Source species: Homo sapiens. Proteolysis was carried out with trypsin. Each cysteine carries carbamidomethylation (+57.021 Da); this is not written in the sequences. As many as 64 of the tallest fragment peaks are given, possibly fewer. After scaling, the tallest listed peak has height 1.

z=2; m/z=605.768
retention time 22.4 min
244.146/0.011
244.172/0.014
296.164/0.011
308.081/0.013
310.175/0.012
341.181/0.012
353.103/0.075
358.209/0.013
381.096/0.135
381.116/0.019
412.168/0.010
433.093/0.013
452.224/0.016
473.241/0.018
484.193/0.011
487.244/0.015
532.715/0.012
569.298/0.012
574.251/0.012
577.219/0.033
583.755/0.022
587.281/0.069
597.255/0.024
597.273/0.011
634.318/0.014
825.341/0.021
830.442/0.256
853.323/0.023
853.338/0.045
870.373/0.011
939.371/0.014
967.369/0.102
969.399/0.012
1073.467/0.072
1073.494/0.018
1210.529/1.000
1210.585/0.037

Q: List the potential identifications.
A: HY(ph)PVFENPK (near certain)

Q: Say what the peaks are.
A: 358.209 [y3]; 487.244 [y4]; 634.318 [y5]; 830.442 [y7]; 1073.467 [y8]; 381.096 [b2]; 577.219 [b4]; 853.323 [b6]; 967.369 [b7]; 484.193 [b7(2+)]; 532.715 [b8(2+)]; 341.181 [y3-17]; 353.103 [a2]; 939.371 [a7]; 597.255 [p-17(2+)]; 1210.529 [p]; 473.241 [int(PVFE)]; 587.281 [int(PVFEN)]

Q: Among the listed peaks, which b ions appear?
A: b2, b4, b6, b7 and b8.

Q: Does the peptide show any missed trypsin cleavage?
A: None were missed.